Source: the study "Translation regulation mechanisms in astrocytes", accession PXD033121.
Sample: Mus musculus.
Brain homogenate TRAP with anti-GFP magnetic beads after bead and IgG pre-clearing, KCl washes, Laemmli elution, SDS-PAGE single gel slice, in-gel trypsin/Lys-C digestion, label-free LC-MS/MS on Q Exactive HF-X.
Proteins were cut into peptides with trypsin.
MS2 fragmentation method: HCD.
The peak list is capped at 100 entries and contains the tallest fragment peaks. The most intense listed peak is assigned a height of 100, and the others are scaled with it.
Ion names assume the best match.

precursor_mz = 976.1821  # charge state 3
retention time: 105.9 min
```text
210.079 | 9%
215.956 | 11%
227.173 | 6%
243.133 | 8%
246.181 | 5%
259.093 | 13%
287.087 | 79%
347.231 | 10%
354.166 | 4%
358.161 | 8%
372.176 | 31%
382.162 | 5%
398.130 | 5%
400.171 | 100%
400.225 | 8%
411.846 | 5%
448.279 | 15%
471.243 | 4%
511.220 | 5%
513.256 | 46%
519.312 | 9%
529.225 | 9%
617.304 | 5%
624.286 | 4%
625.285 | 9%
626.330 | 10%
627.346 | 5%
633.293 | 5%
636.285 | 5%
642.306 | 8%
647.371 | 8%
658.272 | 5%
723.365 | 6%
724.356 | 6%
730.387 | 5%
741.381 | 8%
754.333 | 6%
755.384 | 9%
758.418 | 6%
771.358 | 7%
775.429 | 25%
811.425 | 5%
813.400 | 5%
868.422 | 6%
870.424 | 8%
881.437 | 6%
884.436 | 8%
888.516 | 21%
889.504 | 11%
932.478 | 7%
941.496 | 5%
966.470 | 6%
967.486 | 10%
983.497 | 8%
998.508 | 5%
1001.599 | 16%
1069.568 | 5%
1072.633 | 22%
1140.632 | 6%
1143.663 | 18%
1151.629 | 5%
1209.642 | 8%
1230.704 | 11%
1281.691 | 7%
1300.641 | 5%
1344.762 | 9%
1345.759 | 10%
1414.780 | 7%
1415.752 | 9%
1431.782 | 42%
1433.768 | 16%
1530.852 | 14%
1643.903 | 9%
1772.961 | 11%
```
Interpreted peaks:
246.181	y2
347.231	y3
448.279	y4
519.312	y5
647.371	y6
775.429	y7
888.516	y8
1001.599	y9
1072.633	y10
1143.663	y11
1230.704	y12
1344.762	y13
1431.782	y14
1530.852	y15
1772.961	y17
287.087	b2
400.171	b3
513.256	b4
626.330	b5
755.384	b6
382.162	b3-18
259.093	a2
372.176	a3
227.173	internal LI
243.133	internal EL
358.161	internal DIE
471.243	internal DIEL
1345.759	y13 M+1
Candidate peptides:
  [Acetyl]-DELILEGNDIELVSNSAALIQQATTVK (strong)
Modified residues: acetylation on the N-terminus
Chemical formula: C126H212N32O47
Precursor mass error: +2.1 ppm
Matched intensity: 64%
Bond coverage: 20 of 26
Residues whose order the peaks leave open: D1-E2, G7-I10, E11-L12, V26-K27